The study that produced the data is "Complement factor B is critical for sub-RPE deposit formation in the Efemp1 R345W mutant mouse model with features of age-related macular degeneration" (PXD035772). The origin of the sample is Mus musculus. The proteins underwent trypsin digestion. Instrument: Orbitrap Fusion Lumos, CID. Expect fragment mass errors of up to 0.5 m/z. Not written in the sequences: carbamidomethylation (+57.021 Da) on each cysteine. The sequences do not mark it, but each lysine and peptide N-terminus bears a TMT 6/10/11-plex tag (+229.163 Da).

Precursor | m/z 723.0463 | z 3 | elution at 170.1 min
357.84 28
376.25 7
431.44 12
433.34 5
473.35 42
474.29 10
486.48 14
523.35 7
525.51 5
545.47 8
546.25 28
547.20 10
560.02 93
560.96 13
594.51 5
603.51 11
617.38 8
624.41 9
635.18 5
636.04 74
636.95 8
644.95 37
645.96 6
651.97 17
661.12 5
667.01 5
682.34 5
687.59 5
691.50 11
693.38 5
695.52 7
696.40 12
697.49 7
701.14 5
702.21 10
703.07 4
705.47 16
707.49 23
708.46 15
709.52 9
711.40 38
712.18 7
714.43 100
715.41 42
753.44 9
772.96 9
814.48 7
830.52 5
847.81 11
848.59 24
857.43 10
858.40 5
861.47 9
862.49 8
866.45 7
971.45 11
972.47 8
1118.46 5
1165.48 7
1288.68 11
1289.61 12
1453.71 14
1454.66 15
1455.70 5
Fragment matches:
376.25  y1+
473.35  y2+
617.38  y4+
714.43  y5+
357.84  y5++
861.47  y6+
431.44  y6++
525.51  y8++
705.47  y12++
546.25  b3+
857.43  b6+
971.45  b8+
486.48  b8++
1118.46  b9+
560.02  b9++
603.51  b10++
1453.71  b12+
847.81  b15++
594.51  b10-H2O++
1288.68  b11-H2O+
644.95  b11-H2O++
696.40  y5-H2O+ or y12-H2O++
474.29  y2+ M+1
547.20  b3+ M+1
715.41  y5+ M+1
858.40  b6+ M+1
972.47  b8+ M+1
1454.66  b12+ M+1
Best match: CGVPDVGGFSTFPGSPK, very strong, 99%
Elemental formula: C92[13C]8H153N21[15N]2O28S
Monoisotopic mass: 2166.1185 Da
Backbone bonds with an ion: 11 of 16
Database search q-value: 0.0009